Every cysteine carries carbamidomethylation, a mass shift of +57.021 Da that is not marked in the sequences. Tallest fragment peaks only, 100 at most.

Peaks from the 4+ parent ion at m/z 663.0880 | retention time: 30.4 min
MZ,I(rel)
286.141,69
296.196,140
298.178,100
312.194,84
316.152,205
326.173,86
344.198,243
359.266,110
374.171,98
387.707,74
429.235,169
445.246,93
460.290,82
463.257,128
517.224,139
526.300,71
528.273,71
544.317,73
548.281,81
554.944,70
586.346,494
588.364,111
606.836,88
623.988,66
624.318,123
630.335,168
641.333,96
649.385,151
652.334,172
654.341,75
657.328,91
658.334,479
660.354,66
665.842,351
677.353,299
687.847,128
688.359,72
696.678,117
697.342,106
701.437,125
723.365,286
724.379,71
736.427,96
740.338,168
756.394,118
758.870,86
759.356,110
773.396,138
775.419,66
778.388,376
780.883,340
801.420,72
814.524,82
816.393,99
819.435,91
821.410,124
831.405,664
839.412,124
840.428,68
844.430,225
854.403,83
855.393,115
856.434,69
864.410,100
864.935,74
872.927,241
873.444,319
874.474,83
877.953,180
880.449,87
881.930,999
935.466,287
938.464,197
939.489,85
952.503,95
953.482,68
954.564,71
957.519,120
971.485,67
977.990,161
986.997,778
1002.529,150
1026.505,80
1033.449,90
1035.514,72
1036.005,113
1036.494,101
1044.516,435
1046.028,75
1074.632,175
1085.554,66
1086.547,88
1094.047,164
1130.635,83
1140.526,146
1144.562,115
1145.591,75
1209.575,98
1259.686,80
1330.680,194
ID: FTITVDPLTTDADEKEHTFELVK (confidence 50%); or FTLTVDPLTTDADEKEHTFELVK (confidence 50%)
Neutral mass: 2648.323 Da
Ion assignments, taking the likeliest candidate:
312.194: internal PLT
316.152: internal TVD
326.173: internal DPL
344.198: b3-H2O
359.266: y3
429.235: internal ITVD
445.246: b4-H2O
463.257: b4
544.317: b5-H2O
630.335: y10^2
658.334: y17^3
677.353: b6
687.847: y11^2
696.678: y18^3
723.365: y12^2
736.427: y6
756.394: b7-H2O
780.883: y13^2
831.405: y14^2
872.927: y15-H2O^2
881.930: y15^2
938.464: y16^2
977.990: y17-H2O^2
986.997: y17^2
1002.529: y8
1035.514: y18-H2O^2
1036.005: y18-NH3^2
1044.516: y18^2
1094.047: y19^2
1130.635: y9
1144.562: y20^2

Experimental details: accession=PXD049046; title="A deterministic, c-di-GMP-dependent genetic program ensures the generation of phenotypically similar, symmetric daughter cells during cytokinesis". Source species: Myxococcus xanthus. Recorded for this sample: material: cells; treatment: biotin 100 µM and cephalexin 35 µg/ml; time: 4 h; medium: 1% CTT liquid medium; extract: streptavidin enrichment of biotinylated proteins, on-bead tryptic digest. The protease here was trypsin. How were the spectra acquired? On Orbitrap Exploris 480, using HCD.